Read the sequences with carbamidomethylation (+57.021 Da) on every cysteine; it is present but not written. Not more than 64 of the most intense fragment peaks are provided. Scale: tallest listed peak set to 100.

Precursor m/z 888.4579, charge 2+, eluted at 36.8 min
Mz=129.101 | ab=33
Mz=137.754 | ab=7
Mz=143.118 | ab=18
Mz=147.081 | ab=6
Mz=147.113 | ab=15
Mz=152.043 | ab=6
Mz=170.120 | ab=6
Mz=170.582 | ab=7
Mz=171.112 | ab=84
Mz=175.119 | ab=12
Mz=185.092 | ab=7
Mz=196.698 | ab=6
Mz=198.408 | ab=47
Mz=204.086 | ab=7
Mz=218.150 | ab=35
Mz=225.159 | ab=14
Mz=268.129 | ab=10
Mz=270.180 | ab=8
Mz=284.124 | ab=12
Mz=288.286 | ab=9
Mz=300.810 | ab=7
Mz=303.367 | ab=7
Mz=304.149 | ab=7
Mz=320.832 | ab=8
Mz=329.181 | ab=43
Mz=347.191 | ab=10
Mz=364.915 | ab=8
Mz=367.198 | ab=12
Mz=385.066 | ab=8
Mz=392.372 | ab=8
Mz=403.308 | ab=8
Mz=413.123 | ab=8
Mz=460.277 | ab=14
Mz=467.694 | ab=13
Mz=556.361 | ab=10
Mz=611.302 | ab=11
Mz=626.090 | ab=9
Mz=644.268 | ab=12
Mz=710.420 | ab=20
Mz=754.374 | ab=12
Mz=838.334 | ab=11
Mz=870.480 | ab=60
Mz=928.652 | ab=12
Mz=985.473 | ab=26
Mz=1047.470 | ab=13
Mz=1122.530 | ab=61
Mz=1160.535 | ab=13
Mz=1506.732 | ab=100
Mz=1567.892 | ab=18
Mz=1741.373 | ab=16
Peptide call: VAVPSTVHCDHLIEAK
Estimated confidence: 99%
Close rivals: none
Calculated monoisotopic mass: 1774.9036 Da
Error: -1.3 ppm
Intensity explained: 54%
From protein: Aconitate hydratase, mitochondrial (A0A3Q0KGR3)
Protein's organism: Schistosoma mansoni
Observed mass: 1774.901 Da
Order not fixed by the main ion series: V1-A2, P4-T6, C9-D10, H11-L12
What each peak is: y1-H2O = 129.101, a2 = 143.118, y1 = 147.113, b2 = 171.112, internal-PS = 185.092, y2 = 218.150, b3 = 270.180, y3-H2O = 329.181, y3 = 347.191, internal-HCD = 413.123, y4 = 460.277, y10++ = 611.302, y6 = 710.420, y8 = 985.473, y9 = 1122.530, y13 = 1506.732

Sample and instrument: The sample is from Schistosoma mansoni. Experimental condition: material: esophageal fragment of adult worm; time: adult, 45 days after mouse infection. Digested with trypsin. The spectra were recorded on Q Exactive HF.